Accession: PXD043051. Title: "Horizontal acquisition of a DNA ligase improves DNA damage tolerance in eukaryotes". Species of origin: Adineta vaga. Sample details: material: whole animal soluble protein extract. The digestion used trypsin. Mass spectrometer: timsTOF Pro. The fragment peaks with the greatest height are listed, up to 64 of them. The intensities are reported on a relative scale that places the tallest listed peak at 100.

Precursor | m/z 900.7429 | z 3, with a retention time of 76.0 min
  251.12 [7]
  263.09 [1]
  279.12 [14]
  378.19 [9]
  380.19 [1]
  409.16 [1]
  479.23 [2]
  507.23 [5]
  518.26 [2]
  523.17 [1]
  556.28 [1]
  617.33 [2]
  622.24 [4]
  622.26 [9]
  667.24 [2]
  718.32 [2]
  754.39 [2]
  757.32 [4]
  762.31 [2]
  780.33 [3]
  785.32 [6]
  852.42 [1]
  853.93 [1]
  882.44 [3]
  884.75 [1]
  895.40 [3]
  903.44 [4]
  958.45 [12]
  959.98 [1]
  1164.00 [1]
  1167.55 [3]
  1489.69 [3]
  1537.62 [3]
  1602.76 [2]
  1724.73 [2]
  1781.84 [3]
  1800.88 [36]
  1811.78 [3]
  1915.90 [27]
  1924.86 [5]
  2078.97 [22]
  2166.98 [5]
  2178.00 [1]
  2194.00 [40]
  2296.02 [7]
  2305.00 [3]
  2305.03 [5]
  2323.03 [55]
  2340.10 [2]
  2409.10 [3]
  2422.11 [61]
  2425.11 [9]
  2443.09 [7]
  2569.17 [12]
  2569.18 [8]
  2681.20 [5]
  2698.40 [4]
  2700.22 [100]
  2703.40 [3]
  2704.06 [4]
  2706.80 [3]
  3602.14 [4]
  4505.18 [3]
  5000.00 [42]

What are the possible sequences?
1) MFVEDYDPTIEDSYIQHVEVDR (high)

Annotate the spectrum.
251.12 [a2], 279.12 [b2], 378.19 [b3], 479.23 [a4], 507.23 [b4], 518.26 [y4], 523.17 [EDYD internal], 617.33 [y5], 622.26 [b5], 754.39 [y6], 757.32 [a6], 785.32 [b6], 852.42 [y14(2+)], 882.44 [y7], 958.45 [y16(2+)], 1489.69 [y12], 1602.76 [y13], 1800.88 [y15], 1915.90 [y16], 2078.97 [y17], 2194.00 [y18], 2305.03 [y19-18], 2323.03 [y19], 2422.11 [y20], 2569.17 [y21], 2700.22 [parent]

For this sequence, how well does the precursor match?
Computed m/z 900.7426, giving +0.3 ppm error.

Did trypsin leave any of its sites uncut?
None present.

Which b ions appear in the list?
b2, b3, b4, b5 and b6.

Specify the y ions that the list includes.
y4, y5, y6, y7, y12, y13, y14, y15, y16, y17, y18, y19, y20 and y21.